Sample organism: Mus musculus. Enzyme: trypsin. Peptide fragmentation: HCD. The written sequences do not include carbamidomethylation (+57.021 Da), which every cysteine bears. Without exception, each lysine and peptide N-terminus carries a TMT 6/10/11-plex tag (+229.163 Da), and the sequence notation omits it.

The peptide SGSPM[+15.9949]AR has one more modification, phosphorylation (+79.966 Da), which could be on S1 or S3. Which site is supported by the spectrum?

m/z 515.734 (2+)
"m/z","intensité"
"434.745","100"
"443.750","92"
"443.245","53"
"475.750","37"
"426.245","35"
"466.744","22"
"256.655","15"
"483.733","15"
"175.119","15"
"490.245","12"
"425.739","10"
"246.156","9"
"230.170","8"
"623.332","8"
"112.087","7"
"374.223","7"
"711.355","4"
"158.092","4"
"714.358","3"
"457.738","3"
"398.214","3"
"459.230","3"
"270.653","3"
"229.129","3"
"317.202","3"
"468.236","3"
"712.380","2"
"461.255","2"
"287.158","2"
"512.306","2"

S3 carries the modification: SGS[+79.9663]PM[+15.9949]AR. Fits S3, not S1: b1 at 317.202 and b2 at 374.223.

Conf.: 99%
Peak labels: 112.087 = immonium R-NH3; 158.092 = y1-NH3; 175.119 = y1; 229.129 = y2-NH3; 230.170 = whole tag; 246.156 = y2; 317.202 = b1; 374.223 = b2; 426.245 = y4-CH4SO; 443.245 = b3-H3PO4; 466.744 = precursor-H3PO4^2+; 483.733 = precursor-CH4SO^2+; 490.245 = y4